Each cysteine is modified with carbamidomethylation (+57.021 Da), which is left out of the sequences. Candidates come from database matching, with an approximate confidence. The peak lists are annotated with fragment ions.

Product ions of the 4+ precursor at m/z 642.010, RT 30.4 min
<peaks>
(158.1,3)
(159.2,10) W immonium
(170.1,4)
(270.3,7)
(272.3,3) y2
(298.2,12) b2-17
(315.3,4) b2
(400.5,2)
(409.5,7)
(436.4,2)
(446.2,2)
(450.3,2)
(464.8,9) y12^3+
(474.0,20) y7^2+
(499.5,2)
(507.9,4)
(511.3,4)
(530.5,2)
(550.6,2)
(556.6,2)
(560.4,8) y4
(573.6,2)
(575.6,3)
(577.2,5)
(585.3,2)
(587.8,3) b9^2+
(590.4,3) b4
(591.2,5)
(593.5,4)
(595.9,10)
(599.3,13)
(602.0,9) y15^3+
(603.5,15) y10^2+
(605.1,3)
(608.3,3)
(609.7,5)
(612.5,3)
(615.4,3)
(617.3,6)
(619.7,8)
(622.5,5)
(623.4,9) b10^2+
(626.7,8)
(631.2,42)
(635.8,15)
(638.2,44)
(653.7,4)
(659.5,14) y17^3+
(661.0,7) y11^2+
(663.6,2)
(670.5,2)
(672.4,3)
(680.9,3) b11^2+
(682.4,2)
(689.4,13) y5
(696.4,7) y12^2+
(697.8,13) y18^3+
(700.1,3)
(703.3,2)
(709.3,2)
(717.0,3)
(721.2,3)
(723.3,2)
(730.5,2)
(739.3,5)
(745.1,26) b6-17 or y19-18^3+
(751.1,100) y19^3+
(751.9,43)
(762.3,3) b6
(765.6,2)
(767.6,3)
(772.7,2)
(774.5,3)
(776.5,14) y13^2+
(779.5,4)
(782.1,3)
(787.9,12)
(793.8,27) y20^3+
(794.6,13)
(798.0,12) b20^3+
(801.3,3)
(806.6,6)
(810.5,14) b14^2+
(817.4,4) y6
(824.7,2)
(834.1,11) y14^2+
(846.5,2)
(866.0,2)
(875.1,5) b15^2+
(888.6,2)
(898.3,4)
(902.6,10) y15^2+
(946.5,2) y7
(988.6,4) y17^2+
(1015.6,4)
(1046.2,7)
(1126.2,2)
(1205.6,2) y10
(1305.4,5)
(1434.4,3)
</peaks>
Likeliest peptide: WKCDGDHDCADGSDEKECKPR, 99%
Calculated monoisotopic mass: 2564.0115 Da; Bonds covered: 16 of 20; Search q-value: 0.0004; Source protein: Prolow-density lipoprotein receptor-related protein 1 isoform X1 (LRP1, A0A6J0SDP0); Residues: 3664-3684; Order taken from the database: G5-D6, G12-D14, C18-K19

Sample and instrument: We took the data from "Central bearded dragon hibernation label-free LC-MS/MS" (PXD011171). The sample was prepared from Pogona vitticeps. The peptides result from digestion with trypsin. Acquisition was done on Orbitrap Fusion Lumos. MS2 resolution: low (0.5 m/z tolerance).